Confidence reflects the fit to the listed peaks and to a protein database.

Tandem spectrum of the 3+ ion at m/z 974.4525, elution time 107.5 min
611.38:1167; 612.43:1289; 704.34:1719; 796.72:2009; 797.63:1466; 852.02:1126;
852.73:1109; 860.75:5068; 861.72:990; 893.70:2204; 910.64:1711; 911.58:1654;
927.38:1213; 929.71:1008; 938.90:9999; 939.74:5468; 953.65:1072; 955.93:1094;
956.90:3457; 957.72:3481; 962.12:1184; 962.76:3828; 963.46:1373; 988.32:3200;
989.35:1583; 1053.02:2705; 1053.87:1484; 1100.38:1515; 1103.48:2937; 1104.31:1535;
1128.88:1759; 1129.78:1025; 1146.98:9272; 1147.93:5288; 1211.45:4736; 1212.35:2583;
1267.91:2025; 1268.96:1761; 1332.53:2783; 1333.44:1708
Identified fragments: 704.34 = y6; 796.72 = y15 2+; 860.75 = y16 2+; 910.64 = y17 2+; 938.90 = y18 2+; 988.32 = y19 2+; 1053.02 = y20 2+; 1103.48 = y21 2+; 1146.98 = y22 2+; 1211.45 = y23 2+; 1332.53 = y25 2+; 852.02 = y16-H2O 2+
Candidates, best first:
1. QEELESTEVGVQ[Deamidated]GGAFEGTHMGPFVER: 60%

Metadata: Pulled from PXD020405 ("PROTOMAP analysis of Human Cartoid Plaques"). The specimen is from Homo sapiens. Proteolysis was carried out with trypsin. The technique used to fragment the peptides was CID. The fragment scans are low resolution (about ±0.5 m/z).